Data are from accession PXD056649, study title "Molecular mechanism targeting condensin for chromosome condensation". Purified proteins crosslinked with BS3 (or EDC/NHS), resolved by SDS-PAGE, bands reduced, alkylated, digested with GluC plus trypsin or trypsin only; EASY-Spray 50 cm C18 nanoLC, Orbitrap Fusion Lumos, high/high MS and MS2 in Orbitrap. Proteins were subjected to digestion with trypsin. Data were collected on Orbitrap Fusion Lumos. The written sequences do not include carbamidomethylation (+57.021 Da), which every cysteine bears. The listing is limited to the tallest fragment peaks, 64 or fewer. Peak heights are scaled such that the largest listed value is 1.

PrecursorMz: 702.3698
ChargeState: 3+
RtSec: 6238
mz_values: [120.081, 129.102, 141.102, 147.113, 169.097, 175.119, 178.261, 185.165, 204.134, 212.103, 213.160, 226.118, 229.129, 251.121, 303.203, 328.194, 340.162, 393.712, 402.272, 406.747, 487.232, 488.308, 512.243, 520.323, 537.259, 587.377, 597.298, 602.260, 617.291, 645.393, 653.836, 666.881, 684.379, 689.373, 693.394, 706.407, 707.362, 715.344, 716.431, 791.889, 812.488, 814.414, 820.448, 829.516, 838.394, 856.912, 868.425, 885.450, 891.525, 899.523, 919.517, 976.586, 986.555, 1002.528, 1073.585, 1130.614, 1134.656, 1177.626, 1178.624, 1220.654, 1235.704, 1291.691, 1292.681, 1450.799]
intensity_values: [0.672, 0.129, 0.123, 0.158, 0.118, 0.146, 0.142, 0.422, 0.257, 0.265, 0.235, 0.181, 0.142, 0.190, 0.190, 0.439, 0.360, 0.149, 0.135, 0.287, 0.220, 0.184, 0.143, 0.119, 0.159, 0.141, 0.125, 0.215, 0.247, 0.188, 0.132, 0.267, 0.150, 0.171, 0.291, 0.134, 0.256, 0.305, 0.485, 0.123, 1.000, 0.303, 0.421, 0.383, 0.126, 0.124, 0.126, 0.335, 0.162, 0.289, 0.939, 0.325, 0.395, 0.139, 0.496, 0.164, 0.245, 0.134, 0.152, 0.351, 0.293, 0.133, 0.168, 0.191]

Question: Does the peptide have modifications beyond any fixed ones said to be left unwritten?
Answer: Modifications to report: none.

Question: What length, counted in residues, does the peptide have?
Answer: The peptide is 19 residues long.

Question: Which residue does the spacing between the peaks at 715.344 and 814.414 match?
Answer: The interval measures 99.070 and matches valine (V), residue mass 99.068.

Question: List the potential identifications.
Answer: LVDLCNVAFSSSPQVLVEK [secure, 99%]

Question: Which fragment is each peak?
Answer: 120.081 -> F immonium; 129.102 -> y1-H2O; 147.113 -> y1; 185.165 -> a2; 213.160 -> b2; 406.747 -> y7++; 487.232 -> internal LCNV; 488.308 -> y4; 587.377 -> y5; 715.344 -> b6; 812.488 -> y7; 814.414 -> b7; 868.425 -> b8-NH3; 885.450 -> b8; 899.523 -> y8; 986.555 -> y9; 1073.585 -> y10; 1220.654 -> y11; 1291.691 -> y12

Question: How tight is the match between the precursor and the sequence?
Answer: Computed m/z 702.3698, giving +0.1 ppm error.

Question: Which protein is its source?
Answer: Multifunctional protein URA2 (URA2, P07259), residues 617 to 635.

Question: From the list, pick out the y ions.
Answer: y1, y4, y5, y7, y8, y9, y10, y11 and y12.